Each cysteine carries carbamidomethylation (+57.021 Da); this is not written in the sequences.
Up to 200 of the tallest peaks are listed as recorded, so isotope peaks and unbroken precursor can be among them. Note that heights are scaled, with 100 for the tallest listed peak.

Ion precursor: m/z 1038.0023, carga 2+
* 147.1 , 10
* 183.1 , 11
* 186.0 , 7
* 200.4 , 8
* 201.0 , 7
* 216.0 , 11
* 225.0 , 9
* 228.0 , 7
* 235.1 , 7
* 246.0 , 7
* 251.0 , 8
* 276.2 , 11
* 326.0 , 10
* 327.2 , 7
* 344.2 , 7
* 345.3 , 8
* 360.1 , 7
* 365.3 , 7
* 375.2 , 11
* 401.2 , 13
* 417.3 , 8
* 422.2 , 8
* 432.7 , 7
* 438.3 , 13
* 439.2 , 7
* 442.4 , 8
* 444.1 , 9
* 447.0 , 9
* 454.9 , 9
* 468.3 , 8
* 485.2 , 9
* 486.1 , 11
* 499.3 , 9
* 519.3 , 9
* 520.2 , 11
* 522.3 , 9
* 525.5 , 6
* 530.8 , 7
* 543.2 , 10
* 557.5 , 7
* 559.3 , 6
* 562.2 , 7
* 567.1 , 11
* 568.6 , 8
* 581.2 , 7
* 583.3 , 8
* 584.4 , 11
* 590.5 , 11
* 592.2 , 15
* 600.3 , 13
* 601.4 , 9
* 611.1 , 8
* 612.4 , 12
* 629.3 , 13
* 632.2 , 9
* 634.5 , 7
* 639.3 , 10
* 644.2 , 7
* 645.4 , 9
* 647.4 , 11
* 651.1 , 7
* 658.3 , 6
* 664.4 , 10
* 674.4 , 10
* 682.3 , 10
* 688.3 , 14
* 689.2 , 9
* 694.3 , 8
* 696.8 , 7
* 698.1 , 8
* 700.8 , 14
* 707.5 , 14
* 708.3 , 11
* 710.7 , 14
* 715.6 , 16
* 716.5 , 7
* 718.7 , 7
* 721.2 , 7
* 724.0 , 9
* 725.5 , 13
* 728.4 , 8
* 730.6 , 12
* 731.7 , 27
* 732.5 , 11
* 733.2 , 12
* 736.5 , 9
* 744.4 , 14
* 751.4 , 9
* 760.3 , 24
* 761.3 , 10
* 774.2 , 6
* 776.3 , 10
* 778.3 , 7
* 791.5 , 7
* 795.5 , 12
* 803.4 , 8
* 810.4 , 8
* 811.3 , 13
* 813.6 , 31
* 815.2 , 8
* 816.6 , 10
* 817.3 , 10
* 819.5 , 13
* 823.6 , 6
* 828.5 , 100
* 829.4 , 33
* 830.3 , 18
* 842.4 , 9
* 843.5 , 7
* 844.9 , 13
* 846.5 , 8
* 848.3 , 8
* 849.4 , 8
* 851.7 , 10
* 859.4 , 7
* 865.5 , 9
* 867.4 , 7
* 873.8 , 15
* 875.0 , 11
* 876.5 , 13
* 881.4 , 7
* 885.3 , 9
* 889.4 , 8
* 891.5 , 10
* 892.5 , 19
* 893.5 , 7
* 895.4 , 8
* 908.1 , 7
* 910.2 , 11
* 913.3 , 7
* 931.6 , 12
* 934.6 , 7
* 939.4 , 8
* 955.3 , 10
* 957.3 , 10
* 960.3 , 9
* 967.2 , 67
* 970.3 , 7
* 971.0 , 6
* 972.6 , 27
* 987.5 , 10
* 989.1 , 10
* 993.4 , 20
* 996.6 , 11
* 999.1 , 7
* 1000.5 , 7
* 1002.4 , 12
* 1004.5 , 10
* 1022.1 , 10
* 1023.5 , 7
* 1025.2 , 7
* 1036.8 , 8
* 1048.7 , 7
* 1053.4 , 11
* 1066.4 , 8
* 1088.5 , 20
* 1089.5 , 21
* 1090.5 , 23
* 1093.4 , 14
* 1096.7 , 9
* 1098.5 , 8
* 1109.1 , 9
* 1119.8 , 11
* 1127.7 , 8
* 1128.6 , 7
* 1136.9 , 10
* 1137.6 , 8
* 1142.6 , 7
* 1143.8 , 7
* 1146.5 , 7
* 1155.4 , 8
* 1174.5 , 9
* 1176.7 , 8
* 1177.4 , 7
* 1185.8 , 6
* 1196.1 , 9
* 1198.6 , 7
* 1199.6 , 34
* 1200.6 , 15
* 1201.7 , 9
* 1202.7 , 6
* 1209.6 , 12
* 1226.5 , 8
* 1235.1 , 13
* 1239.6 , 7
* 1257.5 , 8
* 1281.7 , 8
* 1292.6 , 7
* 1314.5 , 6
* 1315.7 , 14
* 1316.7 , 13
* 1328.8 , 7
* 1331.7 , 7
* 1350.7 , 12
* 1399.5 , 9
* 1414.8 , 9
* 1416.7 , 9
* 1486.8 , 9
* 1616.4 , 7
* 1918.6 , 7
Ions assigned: 147.1 -> y1 +K, 634.5 -> y5, 828.5 -> y7 +PP, 1088.5 -> y9 +PY, 1315.7 -> y11 +VQ, 658.3 -> y11++, 760.3 -> b7, 859.4 -> b8 +V, 987.5 -> b9 +Q, 344.2 -> y3-NH3, 810.4 -> y7-H2O, 1198.6 -> y10-H2O, 1199.6 -> y10-NH3, 485.2 -> b4-H2O, 486.1 -> b4-NH3, 629.3 -> b6-H2O, 842.4 -> b8-NH3, 360.1 -> a3, 562.2 -> a5, 761.3 -> b7 iso1, 829.4 -> y7 iso1, 1200.6 -> y10-NH3 iso1, 1316.7 -> y11 iso1
Leading candidate: NLCDSGIVQPYPPLCDVK
Posterior probability: 90%
Elemental formula: C90H143N23O29S2; Calculated monoisotopic mass: 2073.9863 Da; Precursor error: +1.8 ppm; Bonds covered: 6 of 17; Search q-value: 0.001; Species: Arabidopsis thaliana

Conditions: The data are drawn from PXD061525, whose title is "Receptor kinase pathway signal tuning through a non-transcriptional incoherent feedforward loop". The sample material stems from Arabidopsis thaliana. The study asks how CLE45 peptide signalling through the receptor kinase BAM3 regulates its downstream effector MAKR5 in Arabidopsis vascular development. MAKR5-GFP was immunoprecipitated from wild-type or bam3-2 backgrounds after mock or CLE45 treatment in three experiments (roots, seedlings, VISUAL-assay cotyledons). Interactors and MAKR5 phosphorylation were analysed by LC-MS/MS. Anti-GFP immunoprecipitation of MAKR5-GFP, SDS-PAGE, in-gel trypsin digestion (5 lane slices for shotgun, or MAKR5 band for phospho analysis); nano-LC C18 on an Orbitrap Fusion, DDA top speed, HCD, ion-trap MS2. The sample: treatment: CLE45 peptide; material: roots; dose: 20 nM; time: 3 h treatment; extract: anti-GFP immunoprecipitate, gel lane 15-250 kDa. enzyme=trypsin. Instrument for these spectra: Orbitrap Fusion. MS2 resolution: low (0.5 m/z tolerance).